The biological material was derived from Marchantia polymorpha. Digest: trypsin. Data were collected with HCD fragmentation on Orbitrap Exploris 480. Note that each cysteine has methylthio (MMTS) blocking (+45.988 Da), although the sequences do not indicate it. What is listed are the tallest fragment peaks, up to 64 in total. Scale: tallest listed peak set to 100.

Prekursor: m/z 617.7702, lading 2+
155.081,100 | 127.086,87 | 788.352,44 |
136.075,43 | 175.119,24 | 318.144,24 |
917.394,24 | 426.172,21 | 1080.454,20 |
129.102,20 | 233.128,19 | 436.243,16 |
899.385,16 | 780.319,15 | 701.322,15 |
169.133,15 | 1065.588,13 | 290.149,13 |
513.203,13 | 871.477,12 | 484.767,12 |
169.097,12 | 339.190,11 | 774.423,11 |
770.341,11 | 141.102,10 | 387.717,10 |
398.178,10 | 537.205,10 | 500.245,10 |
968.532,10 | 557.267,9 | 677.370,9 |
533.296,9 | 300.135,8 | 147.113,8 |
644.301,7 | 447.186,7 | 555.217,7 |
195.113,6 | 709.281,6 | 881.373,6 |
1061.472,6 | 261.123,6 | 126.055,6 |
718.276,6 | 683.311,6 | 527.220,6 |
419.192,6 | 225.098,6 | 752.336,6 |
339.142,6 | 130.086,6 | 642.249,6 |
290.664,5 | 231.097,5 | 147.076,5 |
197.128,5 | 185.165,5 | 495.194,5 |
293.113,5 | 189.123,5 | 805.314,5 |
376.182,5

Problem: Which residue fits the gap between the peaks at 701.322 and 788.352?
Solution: A residue mass of 87.032, that of serine (S), matches the observed gap of 87.030.

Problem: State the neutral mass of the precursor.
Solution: By the relation M = (m/z − 1.00728) × 2, M is 1233.526 Da.

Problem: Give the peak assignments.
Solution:
155.08	b2
127.09	a2
788.35	y9
136.08	Imm-Y
318.14	b3
917.39	y10
1080.45	y11
233.13	internal-PY-CO
899.39	y10-H2O
701.32	y8
290.15	a3
770.34	y9-H2O
500.25	y5
557.27	y6
300.14	b3-H2O
644.30	y7
447.19	b4
261.12	internal-PY
683.31	y8-H2O
419.19	a4
225.10	internal-HS
339.14	internal-GSGH
293.11	internal-YE
189.12	y2

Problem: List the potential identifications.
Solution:
1. GPYESGSGHSSGL (prob. 99%)